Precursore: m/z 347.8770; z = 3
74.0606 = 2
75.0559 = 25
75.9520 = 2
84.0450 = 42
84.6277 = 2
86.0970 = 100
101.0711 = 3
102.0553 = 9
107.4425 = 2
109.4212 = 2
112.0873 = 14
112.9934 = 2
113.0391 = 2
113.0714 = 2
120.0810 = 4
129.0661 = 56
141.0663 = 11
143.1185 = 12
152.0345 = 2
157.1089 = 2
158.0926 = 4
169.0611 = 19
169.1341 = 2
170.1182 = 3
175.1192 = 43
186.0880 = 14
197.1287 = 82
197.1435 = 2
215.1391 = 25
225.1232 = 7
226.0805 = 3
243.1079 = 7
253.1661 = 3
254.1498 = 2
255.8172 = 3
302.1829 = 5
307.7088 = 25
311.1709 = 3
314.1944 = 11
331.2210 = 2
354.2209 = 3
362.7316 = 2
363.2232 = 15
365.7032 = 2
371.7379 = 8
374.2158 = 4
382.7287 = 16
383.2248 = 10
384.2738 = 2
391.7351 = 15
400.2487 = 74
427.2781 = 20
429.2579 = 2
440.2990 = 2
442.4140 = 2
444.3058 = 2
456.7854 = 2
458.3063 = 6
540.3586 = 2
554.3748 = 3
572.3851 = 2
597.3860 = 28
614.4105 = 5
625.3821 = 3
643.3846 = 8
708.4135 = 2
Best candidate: EIGQGIIRR - high
PTMs: none; Mass error: +0.1 ppm; Explained intensity: 60%; Cleavages seen: 6 of 8; Stretches of unproven order: E1-I2, G5-I6
Annotated peaks:
86.0970,imm L/I
400.2487,y7(2+)
175.1192,y1
84.0450,imm E-18
597.3860,y5-17
307.7088,y5(2+)
215.1391,a2
427.2781,y3-17
391.7351,y7-17(2+)
363.2232,y6-17(2+)
186.0880,int GQ
112.0873,imm R-17
314.1944,y2-17
102.0553,a1
371.7379,y6(2+)
225.1232,b2-18
243.1079,int GQG
614.4105,y5
158.0926,y1-17
101.0711,imm Q
444.3058,y3
440.2990,int GIIR
540.3586,y4-17
157.1089,y1-18
331.2210,y2

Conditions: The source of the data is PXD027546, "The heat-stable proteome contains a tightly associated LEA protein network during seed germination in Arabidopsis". Taxon: Arabidopsis thaliana. Sample conditions: strain: Col-0; genotype: wild type; extract: heat-stable protein fraction. The digesting enzyme was trypsin. Spectra were recorded on Q Exactive HF using HCD fragmentation.